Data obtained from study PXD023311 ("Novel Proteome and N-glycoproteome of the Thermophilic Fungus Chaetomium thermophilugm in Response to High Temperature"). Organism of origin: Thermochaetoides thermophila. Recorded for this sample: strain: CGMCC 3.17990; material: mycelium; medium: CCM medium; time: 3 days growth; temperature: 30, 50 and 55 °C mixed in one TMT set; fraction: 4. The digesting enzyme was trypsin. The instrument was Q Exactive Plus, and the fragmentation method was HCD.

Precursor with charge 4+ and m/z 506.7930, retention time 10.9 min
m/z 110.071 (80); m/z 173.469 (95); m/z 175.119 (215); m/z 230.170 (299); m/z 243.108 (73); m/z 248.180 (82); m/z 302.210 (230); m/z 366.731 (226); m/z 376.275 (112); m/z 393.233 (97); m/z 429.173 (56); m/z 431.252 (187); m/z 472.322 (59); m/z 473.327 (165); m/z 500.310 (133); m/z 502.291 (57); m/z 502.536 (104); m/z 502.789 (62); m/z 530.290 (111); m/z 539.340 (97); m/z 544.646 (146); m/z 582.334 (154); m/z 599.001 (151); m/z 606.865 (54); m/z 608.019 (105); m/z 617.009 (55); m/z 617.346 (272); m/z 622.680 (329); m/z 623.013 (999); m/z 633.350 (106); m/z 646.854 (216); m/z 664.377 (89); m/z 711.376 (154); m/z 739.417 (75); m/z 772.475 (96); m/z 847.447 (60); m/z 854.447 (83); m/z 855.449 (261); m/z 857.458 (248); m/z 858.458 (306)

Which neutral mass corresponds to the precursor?
It is 2023.143 Da, since (m/z − 1.00728) × 4 gives that value.

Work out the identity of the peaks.
- 230.170: whole tag
- 617.346: b9^3
- 302.210: y3^2
- 366.731: y4^2
- 646.854: b6^2
- 175.119: y1
- 431.252: y5^2
- 582.334: b5^2
- 711.376: b7^2
- 544.646: y9^3
- 530.290: b2
- 502.536: parent-17^4
- 393.233: b1
- 110.071: immonium H
- 739.417: y8-17^2
- 502.789: parent-17^4+i
- 502.291: parent-18^4

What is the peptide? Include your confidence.
[TMT6plex]-YHFK[TMT6plex]EEEAK[TMT6plex]R
P(correct): 99%

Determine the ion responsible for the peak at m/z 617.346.
m/z 617.346 is labelled b9^3, which refers to the first 9 residues (YHFKEEEAK), charge 3+.

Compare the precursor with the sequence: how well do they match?
The m/z should be 506.7938 in theory, so the error is -1.5 ppm.

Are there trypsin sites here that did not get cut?
The chain stayed uncut after K4 and K9, which makes 2.